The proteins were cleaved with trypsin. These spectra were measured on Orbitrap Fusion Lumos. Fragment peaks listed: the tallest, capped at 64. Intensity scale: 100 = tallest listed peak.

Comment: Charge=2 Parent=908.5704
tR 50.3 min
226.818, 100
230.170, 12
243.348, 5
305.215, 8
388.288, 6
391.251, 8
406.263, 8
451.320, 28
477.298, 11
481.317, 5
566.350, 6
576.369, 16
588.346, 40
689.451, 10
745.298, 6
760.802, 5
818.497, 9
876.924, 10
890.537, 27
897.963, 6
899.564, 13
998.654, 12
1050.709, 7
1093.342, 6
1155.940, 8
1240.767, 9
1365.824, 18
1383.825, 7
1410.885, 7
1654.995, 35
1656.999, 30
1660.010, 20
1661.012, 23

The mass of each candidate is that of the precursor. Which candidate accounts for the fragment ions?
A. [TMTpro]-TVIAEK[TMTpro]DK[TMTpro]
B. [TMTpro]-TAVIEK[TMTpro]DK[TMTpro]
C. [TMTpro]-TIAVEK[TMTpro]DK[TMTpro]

B. Matched fragment ions of the b and y series: 8 for A, 11 for B and 8 for C.

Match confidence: 99%
What each peak is:
- y1 +K[TMTpro], 451.320
- y2 +D, 566.350
- y3 +K[TMTpro], 998.654
- y5 +IE, 1240.767
- y7 +AV, 1410.885
- b1 +[TMTpro]-T, 406.263
- b2 +A, 477.298
- b3 +V, 576.369
- b4 +I, 689.451
- b5 +E, 818.497
- b7 +K[TMTpro]D, 1365.824
- precursor-H2O++, 899.564
- cleaved tag, 305.215